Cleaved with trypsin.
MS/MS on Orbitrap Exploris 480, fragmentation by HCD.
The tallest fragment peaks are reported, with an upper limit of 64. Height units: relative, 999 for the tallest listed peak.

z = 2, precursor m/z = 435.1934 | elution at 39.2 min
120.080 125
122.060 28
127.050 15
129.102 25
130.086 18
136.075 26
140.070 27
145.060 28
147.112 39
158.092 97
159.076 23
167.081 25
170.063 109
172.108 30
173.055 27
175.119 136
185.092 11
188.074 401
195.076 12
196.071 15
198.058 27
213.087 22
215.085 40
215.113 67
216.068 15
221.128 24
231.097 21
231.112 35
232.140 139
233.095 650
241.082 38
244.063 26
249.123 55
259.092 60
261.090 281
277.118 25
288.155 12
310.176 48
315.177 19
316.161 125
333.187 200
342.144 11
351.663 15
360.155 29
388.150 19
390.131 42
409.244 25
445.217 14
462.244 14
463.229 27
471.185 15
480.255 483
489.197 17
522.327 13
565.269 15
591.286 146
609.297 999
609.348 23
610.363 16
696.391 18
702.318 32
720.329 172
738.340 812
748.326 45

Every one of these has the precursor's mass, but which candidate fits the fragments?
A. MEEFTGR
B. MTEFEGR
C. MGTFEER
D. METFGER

A, peptide MEEFTGR. b and y ion matches: 8 for A, 4 for B, 2 for C and 4 for D.

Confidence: 99%
Marked peaks: 120.08 is Imm-F | 158.09 is y1-NH3 | 159.08 is internal-TG | 175.12 is y1 | 215.11 is y2-NH3 | 221.13 is internal-FT-CO | 231.10 is internal-EE-CO | 231.11 is internal-FT-H2O | 232.14 is y2 | 233.10 is a2 | 241.08 is internal-EE-H2O | 249.12 is internal-FT | 259.09 is internal-EE | 261.09 is b2 | 277.12 is internal-EF | 315.18 is y3-H2O | 316.16 is y3-NH3 | 333.19 is y3 | 390.13 is b3 | 462.24 is y4-H2O | 463.23 is y4-NH3 | 480.26 is y4 | 591.29 is y5-H2O | 609.30 is y5 | 720.33 is y6-H2O | 738.34 is y6